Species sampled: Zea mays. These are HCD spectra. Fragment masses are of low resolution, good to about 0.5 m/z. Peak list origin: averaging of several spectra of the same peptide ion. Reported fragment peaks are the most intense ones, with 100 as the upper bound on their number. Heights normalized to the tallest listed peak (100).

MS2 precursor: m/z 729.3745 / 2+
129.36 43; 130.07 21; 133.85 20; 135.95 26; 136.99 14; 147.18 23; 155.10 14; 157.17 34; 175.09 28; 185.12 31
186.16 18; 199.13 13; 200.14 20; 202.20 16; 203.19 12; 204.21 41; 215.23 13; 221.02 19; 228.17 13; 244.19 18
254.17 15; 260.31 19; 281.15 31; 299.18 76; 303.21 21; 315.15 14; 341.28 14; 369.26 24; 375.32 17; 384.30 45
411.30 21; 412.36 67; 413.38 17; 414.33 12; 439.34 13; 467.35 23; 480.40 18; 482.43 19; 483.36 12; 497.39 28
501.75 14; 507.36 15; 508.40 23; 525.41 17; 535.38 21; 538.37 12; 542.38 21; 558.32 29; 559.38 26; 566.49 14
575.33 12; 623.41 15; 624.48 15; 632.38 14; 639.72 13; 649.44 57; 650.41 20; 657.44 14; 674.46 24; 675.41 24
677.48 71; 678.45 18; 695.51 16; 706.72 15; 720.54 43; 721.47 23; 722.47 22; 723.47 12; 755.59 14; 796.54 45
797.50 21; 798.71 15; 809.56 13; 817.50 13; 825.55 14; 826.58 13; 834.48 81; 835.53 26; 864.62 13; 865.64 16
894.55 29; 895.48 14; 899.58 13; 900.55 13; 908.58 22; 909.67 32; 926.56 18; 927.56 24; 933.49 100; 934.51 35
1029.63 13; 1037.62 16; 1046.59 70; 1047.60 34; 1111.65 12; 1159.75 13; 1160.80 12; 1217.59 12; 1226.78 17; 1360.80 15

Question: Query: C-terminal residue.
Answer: Lysine (K).

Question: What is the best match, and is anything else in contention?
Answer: PSNLLVNANC(cam)DLK [99%]

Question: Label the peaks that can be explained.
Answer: y8 933.49; y7 834.48; b3 299.18; y9 1046.59; b4 412.36; y5 649.44; a4 384.30; y8 isotope 934.51; y9 isotope 1047.60; a2 157.17; b2 185.12; b3-H2O 281.15; a5 497.39; y7 isotope 835.53; y8++ 467.35; b5-NH3 508.40; y1 147.18; y4 535.38; y5 isotope 650.41; y2 260.31; b5 525.41; y3 375.32; b4 isotope 413.38; b5-H2O 507.36; y12 1360.80; b6 624.48; y5-NH3 632.38; y10 1159.75; b8 809.56; y10 isotope 1160.80

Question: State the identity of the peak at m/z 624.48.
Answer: m/z 624.48 = b6; the first 6 residues (PSNLLV), charge 1+.

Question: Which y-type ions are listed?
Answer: y1, y2, y3, y4, y5, y7, y8, y9, y10 and y12.

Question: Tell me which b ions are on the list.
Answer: b2, b3, b4, b5, b6 and b8.